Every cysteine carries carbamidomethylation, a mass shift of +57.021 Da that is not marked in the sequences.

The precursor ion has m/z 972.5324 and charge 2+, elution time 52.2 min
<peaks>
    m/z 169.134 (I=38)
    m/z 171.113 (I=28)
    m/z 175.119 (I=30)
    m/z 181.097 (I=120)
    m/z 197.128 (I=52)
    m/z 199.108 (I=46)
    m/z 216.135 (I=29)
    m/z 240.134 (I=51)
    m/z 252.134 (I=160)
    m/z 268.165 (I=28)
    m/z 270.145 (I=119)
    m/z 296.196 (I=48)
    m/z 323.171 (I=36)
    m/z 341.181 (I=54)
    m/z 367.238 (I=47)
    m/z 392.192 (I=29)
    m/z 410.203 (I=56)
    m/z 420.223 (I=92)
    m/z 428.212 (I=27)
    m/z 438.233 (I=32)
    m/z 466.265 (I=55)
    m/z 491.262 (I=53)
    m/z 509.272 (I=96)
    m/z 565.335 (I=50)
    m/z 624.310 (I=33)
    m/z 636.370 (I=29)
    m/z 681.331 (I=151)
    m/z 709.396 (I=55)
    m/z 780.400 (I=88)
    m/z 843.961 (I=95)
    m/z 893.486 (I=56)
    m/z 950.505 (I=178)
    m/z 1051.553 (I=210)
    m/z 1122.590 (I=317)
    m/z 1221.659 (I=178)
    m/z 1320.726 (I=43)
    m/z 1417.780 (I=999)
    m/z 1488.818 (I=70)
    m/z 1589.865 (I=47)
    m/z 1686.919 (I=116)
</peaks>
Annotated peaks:
ion	m/z
VP-CO internal	169.13
VA internal	171.11
y1	175.12
PT-H2O internal	181.10
VP internal	197.13
PT internal	199.11
b3-H2O	240.13
PTA-H2O internal	252.13
APV internal	268.17
PTA internal	270.15
PVV internal	296.20
b5-H2O	438.23
PTAPV internal	466.27
b6-H2O	509.27
PTAPVV internal	565.34
y6	624.31
y7	681.33
y15++	709.40
y8	780.40
y18++	843.96
y9	893.49
y10	950.51
y11	1051.55
y12	1122.59
y13	1221.66
y15	1417.78
y16	1488.82
y17	1589.87
y18	1686.92
Rank 1: ASVPTAPVVATGLVGGYSAAR
Certainty: very high, 99%
Alternatives: -
Formula: C86H142N24O27
Mass error: +1.3 ppm
Explained intensity: 88%
Bonds covered: 13 of 20
From protein: Conserved integral membrane protein (FRAAL5339, Q0REY0)
Protein positions: 2-22
Taxon: Frankia alni
Measured neutral mass: 1943.050 Da

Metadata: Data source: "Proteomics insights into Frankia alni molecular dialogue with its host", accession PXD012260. The sample comes from Frankia alni ACN14a. Sample conditions: strain: ACN14a. Proteins were digested with trypsin. Instrument used: Q Exactive.